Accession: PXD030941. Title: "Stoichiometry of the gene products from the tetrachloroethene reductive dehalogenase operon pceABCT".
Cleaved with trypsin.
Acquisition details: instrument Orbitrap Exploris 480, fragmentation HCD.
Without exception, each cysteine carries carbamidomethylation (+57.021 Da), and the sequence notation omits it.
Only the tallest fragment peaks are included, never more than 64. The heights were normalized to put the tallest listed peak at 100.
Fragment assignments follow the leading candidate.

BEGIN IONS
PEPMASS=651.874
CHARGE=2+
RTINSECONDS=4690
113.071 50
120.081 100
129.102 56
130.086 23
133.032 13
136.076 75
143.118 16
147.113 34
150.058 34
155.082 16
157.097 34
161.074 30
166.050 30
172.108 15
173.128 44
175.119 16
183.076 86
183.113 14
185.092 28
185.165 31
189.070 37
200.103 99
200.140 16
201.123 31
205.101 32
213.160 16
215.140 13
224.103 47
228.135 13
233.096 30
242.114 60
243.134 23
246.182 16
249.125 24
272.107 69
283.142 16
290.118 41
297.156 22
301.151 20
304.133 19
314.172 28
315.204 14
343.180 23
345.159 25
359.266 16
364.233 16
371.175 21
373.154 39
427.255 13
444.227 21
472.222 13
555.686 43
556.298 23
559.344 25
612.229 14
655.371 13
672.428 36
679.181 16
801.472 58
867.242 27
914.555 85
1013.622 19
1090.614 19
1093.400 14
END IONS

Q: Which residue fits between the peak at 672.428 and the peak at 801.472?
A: Gap of 129.044 observed, consistent with residue mass 129.043 for glutamate (E).

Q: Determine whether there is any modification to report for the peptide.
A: Nope.

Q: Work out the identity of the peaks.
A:
- 129.102: y1-H2O+
- 130.086: y1-NH3+
- 147.113: y1+
- 161.074: a2+
- 189.070: b2+
- 246.182: y2+
- 272.107: b3-H2O+
- 290.118: b3+
- 314.172: ELA internal
- 359.266: y3+
- 371.175: b4-H2O+
- 427.255: LELA internal
- 559.344: y5+
- 672.428: y6+
- 801.472: y7+
- 914.555: y8+
- 1013.622: y9+

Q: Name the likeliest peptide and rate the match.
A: GMTVLELAELVK (prob. 99%)

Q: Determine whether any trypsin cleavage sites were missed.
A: No missed cleavages.